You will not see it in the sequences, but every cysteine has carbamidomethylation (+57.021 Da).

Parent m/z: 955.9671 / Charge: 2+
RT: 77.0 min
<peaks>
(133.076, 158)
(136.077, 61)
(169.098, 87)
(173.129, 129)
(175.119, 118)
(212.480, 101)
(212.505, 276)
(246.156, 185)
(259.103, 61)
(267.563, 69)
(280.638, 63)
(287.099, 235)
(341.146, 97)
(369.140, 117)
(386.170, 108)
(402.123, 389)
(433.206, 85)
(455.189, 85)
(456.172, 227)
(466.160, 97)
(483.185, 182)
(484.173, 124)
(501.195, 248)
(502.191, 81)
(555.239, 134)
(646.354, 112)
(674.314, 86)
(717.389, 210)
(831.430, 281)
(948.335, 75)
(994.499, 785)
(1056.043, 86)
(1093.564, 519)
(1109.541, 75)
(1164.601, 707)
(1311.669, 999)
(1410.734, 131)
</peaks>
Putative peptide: VDGNDVFAVYNATK(ac)EAR [0.99]
Mods: acetylation on K14 | Calculated mass: 1909.9170 Da | Precursor mass error: +1.4 ppm | Protein's organism: Homo sapiens | Precursor neutral mass: 1909.920 Da | Order not shown by the fragments: V1-N4, T13-E15
Annotated peaks: 136.08 [Imm-Y]; 175.12 [y1]; 246.16 [y2]; 287.10 [int DGN]; 369.14 [b4-NH3]; 386.17 [b4]; 402.12 [int DGND]; 433.21 [int DVFA]; 483.19 [b5-H2O]; 484.17 [b5-NH3]; 501.20 [b5]; 646.35 [y5]; 717.39 [y6]; 831.43 [y7]; 994.50 [y8]; 1093.56 [y9]; 1164.60 [y10]; 1311.67 [y11]; 1410.73 [y12]

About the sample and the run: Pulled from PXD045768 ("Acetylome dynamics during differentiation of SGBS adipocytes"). Material from Homo sapiens was analysed. The sample: strain: SGBS; material: differentiating adipocytes (cells); treatment: adipogenic differentiation; extract: acetyl-lysine immunoaffinity enriched peptides. Protein digestion was performed with trypsin. MS/MS acquired on Q Exactive HF.